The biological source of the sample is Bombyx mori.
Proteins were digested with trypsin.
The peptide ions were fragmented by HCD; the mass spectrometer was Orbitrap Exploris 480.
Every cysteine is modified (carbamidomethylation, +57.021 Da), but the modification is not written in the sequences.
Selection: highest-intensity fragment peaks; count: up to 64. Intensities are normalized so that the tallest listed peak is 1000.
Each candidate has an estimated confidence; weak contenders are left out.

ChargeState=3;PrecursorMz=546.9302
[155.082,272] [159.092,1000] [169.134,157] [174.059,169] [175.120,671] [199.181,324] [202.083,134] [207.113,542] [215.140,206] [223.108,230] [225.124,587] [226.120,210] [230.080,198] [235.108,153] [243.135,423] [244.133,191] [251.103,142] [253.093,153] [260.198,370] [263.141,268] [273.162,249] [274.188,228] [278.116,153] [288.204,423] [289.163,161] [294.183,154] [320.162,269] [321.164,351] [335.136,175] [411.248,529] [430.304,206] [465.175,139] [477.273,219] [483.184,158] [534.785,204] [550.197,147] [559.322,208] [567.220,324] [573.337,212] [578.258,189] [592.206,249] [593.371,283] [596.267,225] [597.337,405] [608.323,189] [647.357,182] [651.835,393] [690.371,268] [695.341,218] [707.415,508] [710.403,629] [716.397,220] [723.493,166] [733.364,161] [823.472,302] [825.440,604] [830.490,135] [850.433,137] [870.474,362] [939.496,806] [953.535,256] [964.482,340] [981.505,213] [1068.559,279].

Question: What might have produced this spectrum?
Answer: (+42.01)-MYSFDKDLWHVR
Conf.: 0.99

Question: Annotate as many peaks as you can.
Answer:
159.092: Imm-W
174.059: b1
175.120: y1
274.188: y2
411.248: y3
477.273: y7^2
534.785: y8^2
608.323: y9^2
651.835: y10^2
733.364: y11^2
825.440: y6
953.535: y7
1068.559: y8

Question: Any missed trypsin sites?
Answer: Yes, 1; the enzyme did not cut after K6.